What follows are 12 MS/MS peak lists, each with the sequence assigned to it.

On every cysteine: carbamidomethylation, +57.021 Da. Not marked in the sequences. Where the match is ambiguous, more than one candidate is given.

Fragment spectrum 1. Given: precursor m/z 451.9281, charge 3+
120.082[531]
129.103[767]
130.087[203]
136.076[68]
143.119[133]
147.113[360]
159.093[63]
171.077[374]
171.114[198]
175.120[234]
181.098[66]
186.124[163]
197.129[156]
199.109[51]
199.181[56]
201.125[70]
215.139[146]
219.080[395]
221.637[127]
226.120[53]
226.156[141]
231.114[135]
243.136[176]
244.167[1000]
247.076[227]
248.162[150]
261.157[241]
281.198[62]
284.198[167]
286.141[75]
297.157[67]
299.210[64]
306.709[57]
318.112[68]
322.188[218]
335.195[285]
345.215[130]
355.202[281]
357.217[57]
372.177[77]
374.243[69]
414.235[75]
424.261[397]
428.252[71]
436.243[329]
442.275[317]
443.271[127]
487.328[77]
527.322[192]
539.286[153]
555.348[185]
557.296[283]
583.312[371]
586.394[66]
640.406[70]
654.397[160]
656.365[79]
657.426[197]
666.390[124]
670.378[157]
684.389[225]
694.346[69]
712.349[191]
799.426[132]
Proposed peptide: GKIEEIELPTPK [confident]
Assigned peaks: 147.11: y1+ +K, 244.17: y2+ +P, 345.22: y3+ +T, 221.64: y4++ +P, 555.35: y5+ +L, 684.39: y6+ +E, 186.12: b2+ +GK, 299.21: b3+ +I, 428.25: b4+ +E, 557.30: b5+ +E, 670.38: b6+ +I, 799.43: b7+ +E, 129.10: y1-H2O+, 130.09: y1-NH3+, 226.16: y2-H2O+, 424.26: y4-H2O+, 666.39: y6-H2O+, 281.20: b3-H2O+, 539.29: b5-H2O+, 372.18: internal IEE

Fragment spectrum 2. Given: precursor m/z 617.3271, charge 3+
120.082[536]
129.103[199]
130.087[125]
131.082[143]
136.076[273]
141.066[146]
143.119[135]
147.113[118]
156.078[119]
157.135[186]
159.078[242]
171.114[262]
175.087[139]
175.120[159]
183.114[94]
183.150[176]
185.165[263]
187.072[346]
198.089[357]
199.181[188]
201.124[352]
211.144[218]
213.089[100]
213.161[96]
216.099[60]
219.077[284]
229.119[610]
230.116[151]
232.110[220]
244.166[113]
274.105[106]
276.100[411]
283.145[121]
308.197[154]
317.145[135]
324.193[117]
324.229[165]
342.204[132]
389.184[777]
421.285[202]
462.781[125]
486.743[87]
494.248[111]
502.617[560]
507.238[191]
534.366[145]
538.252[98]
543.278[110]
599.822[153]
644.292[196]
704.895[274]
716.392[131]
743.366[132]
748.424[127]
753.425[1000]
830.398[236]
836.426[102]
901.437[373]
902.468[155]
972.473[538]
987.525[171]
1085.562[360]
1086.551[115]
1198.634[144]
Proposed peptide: ASGEPPLLLAASVHCATR [confident]
Assigned peaks: 175.12: y1+ +R, 507.24: y4+ +CAT, 644.29: y5+ +H, 743.37: y6+ +V, 830.40: y7+ +S, 901.44: y8+ +A, 972.47: y9+ +A, 486.74: y9++, 1085.56: y10+ +L, 543.28: y10++, 1198.63: y11+ +L, 599.82: y11++, 704.90: y13++ +PL, 753.43: y14++ +P, 159.08: b2+ +AS, 216.10: b3+ +G, 141.07: b2-H2O+, 198.09: b3-H2O+, 131.08: a2+, 230.12: internal AAS, 274.11: internal SGE, 308.20: internal PPL, 324.23: internal PLL, 421.29: internal PPLL, 534.37: internal PPLLL

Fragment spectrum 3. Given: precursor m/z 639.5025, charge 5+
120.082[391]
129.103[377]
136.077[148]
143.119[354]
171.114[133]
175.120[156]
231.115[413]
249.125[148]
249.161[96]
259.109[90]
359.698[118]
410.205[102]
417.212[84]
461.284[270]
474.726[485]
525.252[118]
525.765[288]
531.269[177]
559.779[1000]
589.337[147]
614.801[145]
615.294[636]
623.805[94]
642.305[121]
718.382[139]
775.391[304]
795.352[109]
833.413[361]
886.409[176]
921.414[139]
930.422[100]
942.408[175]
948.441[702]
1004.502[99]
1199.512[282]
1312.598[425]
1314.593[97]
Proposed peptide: EFEAAHAGFEQLKTDDSAQGLDDEQSAKR [fairly confident]
Assigned peaks: 175.12: y1+ +R, 461.28: y4+ +SAK, 589.34: y5+ +Q, 718.38: y6+ +E, 359.70: y6++, 833.41: y7+ +D, 417.21: y7++, 948.44: y8+ +D, 474.73: y8++, 531.27: y9++ +L, 559.78: y10++ +G, 623.81: y11++ +Q, 930.42: y8-H2O+, 614.80: y11-H2O++, 615.29: y11-NH3++, 259.11: b2-H2O+, 795.35: b8-H2O+, 942.41: b9-H2O+, 1199.51: b11-H2O+, 1312.60: b12-H2O+, 886.41: b16-H2O++, 249.13: a2+, 143.12: internal GL-CO, 171.11: internal GL, 120.08: Imm-F

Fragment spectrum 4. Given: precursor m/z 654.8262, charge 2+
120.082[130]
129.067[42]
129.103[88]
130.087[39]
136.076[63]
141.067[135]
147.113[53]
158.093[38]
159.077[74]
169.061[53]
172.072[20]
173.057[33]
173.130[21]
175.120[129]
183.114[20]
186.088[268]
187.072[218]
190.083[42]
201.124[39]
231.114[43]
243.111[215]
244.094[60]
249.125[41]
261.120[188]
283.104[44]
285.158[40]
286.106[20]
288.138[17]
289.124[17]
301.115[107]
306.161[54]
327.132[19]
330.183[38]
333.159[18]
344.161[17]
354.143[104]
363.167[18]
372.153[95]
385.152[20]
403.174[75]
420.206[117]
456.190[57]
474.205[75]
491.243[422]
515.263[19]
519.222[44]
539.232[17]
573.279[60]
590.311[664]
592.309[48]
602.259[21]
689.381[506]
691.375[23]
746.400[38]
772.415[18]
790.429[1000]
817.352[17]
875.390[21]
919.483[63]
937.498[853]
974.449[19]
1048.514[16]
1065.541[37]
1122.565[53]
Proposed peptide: ADGQFTVVANMR [confident]
Assigned peaks: 175.12: y1+ +R, 306.16: y2+ +M, 420.21: y3+ +N, 491.24: y4+ +A, 590.31: y5+ +V, 689.38: y6+ +V, 790.43: y7+ +T, 937.50: y8+ +F, 187.07: b2+ +AD, 244.09: b3+ +G, 372.15: b4+ +Q, 519.22: b5+ +F, 158.09: y1-NH3+, 403.17: y3-NH3+, 573.28: y5-NH3+, 772.42: y7-H2O+, 919.48: y8-H2O+, 169.06: b2-H2O+, 354.14: b4-H2O+, 602.26: b6-H2O+, 159.08: a2+, 344.16: a4+, 173.06: internal DG, 173.13: internal TV-CO, 183.11: internal TV-H2O, 186.09: internal GQ, 201.12: internal TV, 231.11: internal FT-H2O, 249.13: internal FT, 285.16: internal VAN, 301.12: internal DGQ, 333.16: internal GQF, 120.08: Imm-F

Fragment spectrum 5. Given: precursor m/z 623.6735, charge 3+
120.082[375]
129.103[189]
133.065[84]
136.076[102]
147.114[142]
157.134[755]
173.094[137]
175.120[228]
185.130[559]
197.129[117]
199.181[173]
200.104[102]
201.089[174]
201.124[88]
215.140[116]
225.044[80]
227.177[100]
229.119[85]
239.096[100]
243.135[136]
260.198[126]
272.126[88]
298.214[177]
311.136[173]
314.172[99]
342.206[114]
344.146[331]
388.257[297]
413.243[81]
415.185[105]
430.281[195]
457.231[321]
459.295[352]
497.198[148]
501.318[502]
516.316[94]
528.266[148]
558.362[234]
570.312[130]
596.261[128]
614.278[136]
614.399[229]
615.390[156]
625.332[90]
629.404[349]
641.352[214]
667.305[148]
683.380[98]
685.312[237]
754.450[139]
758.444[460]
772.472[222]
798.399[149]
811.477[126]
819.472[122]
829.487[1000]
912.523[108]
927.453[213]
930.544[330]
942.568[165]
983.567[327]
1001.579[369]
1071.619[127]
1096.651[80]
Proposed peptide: EAQEGVAIEIAEAVAGALK [confident]
Assigned peaks: 147.11: y1+ +K, 260.20: y2+ +L, 388.26: y4+ +GA, 459.30: y5+ +A, 558.36: y6+ +V, 629.40: y7+ +A, 758.44: y8+ +E, 829.49: y9+ +A, 942.57: y10+ +I, 1071.62: y11+ +E, 201.09: b2+ +EA, 614.28: b6+, 685.31: b7+ +A, 798.40: b8+ +I, 927.45: b9+ +E, 129.10: y1-H2O+, 811.48: y9-H2O+, 311.14: b3-H2O+, 497.20: b5-H2O+, 596.26: b6-H2O+, 667.31: b7-H2O+, 173.09: a2+, 200.10: internal AGA, 272.13: internal AEA, 314.17: internal AIE, 413.24: internal VAIE

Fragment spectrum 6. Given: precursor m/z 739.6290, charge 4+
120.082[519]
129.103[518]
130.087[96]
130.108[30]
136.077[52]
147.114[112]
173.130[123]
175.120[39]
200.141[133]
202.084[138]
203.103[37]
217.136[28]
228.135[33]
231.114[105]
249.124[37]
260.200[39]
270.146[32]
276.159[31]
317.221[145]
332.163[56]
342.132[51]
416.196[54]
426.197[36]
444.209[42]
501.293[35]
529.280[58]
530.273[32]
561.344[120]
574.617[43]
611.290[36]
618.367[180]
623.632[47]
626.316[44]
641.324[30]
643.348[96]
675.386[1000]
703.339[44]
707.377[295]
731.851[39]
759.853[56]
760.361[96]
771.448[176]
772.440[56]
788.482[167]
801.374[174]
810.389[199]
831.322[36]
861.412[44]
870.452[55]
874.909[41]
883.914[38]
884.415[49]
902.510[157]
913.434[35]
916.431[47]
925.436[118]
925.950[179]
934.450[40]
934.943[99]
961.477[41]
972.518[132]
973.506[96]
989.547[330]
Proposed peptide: AKENSLKPEDYEGGTFTVSNLGGPFGIK [confident]
Assigned peaks: 147.11: y1+ +K, 260.20: y2+ +I, 317.22: y3+ +G, 561.34: y5+ +PF, 618.37: y6+ +G, 675.39: y7+ +G, 788.48: y8+ +L, 902.51: y9+ +N, 989.55: y10+ +S, 200.14: b2+ +AK, 643.35: b6+, 771.45: b7+ +K, 759.85: b14++, 810.39: b15++ +T, 883.91: b16++ +F, 934.45: b17++ +T, 129.10: y1-H2O+, 130.09: y1-NH3+, 972.52: y10-NH3+, 426.20: b4-NH3+, 626.32: b6-NH3+, 801.37: b15-H2O++, 874.91: b16-H2O++, 925.44: b17-H2O++, 925.95: b17-NH3++, 202.08: internal NS, 228.14: internal NL, 231.11: internal TF-H2O, 249.12: internal TF, 342.13: internal PED, 444.21: internal ENSL, 120.08: Imm-F, 136.08: Imm-Y, 130.11: y1-H2O+ iso1, 760.36: b14++ iso1, 884.42: b16++ iso1

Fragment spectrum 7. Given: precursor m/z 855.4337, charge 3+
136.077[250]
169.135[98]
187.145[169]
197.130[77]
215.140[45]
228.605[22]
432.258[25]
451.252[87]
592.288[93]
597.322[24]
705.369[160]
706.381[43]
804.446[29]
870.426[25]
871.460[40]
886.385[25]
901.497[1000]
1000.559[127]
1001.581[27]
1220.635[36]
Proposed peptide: TIAETVGNTVDENGYVPVICGLSR [fairly confident]
Assigned peaks: 432.26: y4+, 592.29: y5+ +C, 705.37: y6+ +I, 804.45: y7+ +V, 901.50: y8+ +P, 451.25: y8++, 1000.56: y9+ +V, 1220.64: y11+ +GY, 215.14: b2+ +TI, 197.13: b2-H2O+, 597.32: b6-H2O+, 870.43: b9-NH3+, 187.15: a2+, 136.08: Imm-Y

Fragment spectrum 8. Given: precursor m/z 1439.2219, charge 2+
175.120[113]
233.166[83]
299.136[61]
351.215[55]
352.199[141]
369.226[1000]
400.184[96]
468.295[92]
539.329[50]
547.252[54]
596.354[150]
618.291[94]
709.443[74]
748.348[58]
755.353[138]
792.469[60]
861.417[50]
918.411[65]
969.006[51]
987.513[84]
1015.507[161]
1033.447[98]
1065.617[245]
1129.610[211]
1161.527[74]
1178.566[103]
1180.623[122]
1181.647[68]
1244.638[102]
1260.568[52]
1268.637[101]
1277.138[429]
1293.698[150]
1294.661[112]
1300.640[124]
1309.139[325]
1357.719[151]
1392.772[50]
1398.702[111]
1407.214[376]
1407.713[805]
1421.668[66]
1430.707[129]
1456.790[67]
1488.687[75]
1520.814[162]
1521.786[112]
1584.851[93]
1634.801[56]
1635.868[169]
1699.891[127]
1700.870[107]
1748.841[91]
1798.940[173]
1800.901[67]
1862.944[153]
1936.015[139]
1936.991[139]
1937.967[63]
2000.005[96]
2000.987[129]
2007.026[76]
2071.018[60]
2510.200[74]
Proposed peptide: FIPSNTFAHYDQVLDTTAM[+15.9949]LGAVPPR [confident]
Assigned peaks: 175.12: y1+ +R, 369.23: y3+ +PP, 468.30: y4+ +V, 539.33: y5+ +A, 596.35: y6+ +G, 709.44: y7+ +L, 1129.61: y11+, 1244.64: y12+ +D, 1357.72: y13+ +L, 1456.79: y14+ +V, 1584.85: y15+ +Q, 1699.89: y16+ +D, 1862.94: y17+ +Y, 2000.01: y18+ +H, 1309.14: y24++, 1015.51: b9+, 1178.57: b10+ +Y, 1421.67: b12+ +DQ, 1748.84: b15+ +VLD, 351.22: y3-H2O+, 352.20: y3-NH3+, 1065.62: y11-CH4SO+, 1798.94: y17-CH4SO+, 1936.02: y18-CH4SO+, 1300.64: y24-NH3++, 861.42: b8-NH3+, 233.17: a2+, 987.51: a9+, 1430.71: prec-NH3++, 299.14: internal PSN, 400.18: internal PSNT, 547.25: internal PSNTF, 618.29: internal PSNTFA

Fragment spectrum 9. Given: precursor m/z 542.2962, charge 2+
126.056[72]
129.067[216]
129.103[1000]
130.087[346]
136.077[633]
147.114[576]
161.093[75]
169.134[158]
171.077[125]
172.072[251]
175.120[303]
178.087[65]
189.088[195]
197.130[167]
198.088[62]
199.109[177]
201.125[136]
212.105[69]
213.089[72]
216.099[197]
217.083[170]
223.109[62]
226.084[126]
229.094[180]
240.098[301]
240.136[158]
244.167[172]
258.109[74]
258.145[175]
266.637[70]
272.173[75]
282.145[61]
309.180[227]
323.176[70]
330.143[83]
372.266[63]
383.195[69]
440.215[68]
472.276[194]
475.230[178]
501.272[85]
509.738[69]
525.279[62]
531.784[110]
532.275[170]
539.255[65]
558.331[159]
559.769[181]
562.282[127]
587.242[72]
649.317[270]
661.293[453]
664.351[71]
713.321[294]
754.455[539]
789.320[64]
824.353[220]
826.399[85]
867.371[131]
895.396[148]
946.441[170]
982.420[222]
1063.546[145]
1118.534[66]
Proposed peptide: NGGTPVADKPK [confident]
Assigned peaks: 147.11: y1+ +K, 244.17: y2+ +P, 372.27: y3+ +K, 558.33: y5+ +AD, 754.46: y7+ +PV, 172.07: b2+ +NG, 229.09: b3+ +G, 330.14: b4+ +T, 129.10: y1-H2O+, 130.09: y1-NH3+, 198.09: internal GGT-H2O, 216.10: internal GGT, 383.20: internal PVAD

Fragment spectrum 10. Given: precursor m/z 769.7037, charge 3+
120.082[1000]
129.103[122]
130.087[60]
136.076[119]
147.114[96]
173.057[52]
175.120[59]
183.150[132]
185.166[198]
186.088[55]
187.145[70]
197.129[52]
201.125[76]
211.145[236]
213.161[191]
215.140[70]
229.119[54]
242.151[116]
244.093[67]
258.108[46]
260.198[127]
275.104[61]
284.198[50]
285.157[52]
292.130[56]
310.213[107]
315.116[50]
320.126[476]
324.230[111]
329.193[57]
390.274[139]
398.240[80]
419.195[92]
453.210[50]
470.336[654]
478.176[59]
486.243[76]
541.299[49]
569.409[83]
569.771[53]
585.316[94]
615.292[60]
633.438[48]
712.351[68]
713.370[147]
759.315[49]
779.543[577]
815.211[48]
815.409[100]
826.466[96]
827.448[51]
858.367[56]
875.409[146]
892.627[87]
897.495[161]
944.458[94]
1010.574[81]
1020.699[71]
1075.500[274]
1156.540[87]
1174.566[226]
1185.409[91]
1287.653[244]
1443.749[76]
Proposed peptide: DGFVMGEGAGVLVMESLEHAMK [confident]
Assigned peaks: 147.11: y1+ +K, 615.29: y5+, 815.41: y7+ +SL, 944.46: y8+ +E, 1075.50: y9+ +M, 1174.57: y10+ +V, 1287.65: y11+ +L, 1443.75: y13+ +GV, 712.35: y20+++, 173.06: b2+ +DG, 320.13: b3+ +F, 419.20: b4+ +V, 129.10: y1-H2O+, 130.09: y1-NH3+, 713.37: y13-H2O++, 292.13: a3+, 186.09: internal GAG, 244.09: internal GEG, 258.11: internal EGA, 285.16: internal GAGV, 120.08: Imm-F

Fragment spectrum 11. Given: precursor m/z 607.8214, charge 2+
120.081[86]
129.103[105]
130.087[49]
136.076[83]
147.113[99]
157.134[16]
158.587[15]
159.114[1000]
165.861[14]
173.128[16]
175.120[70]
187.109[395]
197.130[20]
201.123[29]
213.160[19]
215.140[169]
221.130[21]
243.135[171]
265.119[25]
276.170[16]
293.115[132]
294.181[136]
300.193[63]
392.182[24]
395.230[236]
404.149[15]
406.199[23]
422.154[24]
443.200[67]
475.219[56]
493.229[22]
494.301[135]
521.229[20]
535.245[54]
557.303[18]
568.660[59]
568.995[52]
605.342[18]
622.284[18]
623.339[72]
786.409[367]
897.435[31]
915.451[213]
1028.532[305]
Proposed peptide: SVLEYEVTFK [confident]
Assigned peaks: 147.11: y1+ +K, 294.18: y2+ +F, 395.23: y3+ +T, 494.30: y4+ +V, 623.34: y5+ +E, 786.41: y6+ +Y, 915.45: y7+ +E, 1028.53: y8+ +L, 187.11: b2+ +SV, 300.19: b3+ +L, 129.10: y1-H2O+, 130.09: y1-NH3+, 276.17: y2-H2O+, 897.44: y7-H2O+, 159.11: a2+, 173.13: internal VT-CO, 201.12: internal VT, 213.16: internal VL, 215.14: internal LE-CO, 243.14: internal LE, 265.12: internal EY-CO, 293.12: internal EY, 392.18: internal YEV, 404.15: internal EYE-H2O, 406.20: internal LEY, 422.15: internal EYE, 493.23: internal YEVT, 521.23: internal EYEV, 535.25: internal LEYE, 120.08: Imm-F, 136.08: Imm-Y

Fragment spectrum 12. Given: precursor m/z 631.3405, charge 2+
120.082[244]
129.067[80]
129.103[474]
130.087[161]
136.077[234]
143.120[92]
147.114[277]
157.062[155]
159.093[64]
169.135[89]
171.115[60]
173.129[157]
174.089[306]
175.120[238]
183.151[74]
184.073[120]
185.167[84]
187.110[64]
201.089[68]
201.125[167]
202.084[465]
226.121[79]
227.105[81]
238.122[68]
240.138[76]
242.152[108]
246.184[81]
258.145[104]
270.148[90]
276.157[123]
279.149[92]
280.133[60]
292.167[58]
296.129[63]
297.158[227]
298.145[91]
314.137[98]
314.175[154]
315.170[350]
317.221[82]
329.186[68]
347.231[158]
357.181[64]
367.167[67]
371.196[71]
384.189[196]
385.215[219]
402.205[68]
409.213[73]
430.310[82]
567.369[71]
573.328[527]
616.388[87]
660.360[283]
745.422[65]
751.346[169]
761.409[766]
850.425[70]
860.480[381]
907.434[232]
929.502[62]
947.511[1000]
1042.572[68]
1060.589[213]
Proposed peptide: NSLSVTSPESIK [confident]
Assigned peaks: 147.11: y1+ +K, 347.23: y3+ +SI, 573.33: y5+ +PE, 660.36: y6+ +S, 761.41: y7+ +T, 860.48: y8+ +V, 947.51: y9+ +S, 1060.59: y10+ +L, 202.08: b2+ +NS, 315.17: b3+ +L, 402.21: b4+ +S, 129.10: y1-H2O+, 130.09: y1-NH3+, 929.50: y9-H2O+, 184.07: b2-H2O+, 297.16: b3-H2O+, 298.15: b3-NH3+, 384.19: b4-H2O+, 174.09: a2+, 173.13: internal SL-CO, 187.11: internal SV, 201.13: internal SL, 227.11: internal PE, 314.14: internal SPE

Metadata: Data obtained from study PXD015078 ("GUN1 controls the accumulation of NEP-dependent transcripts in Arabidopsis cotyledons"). The specimen is from Arabidopsis thaliana. Digestion of the proteins employed trypsin. These spectra were measured on Q Exactive.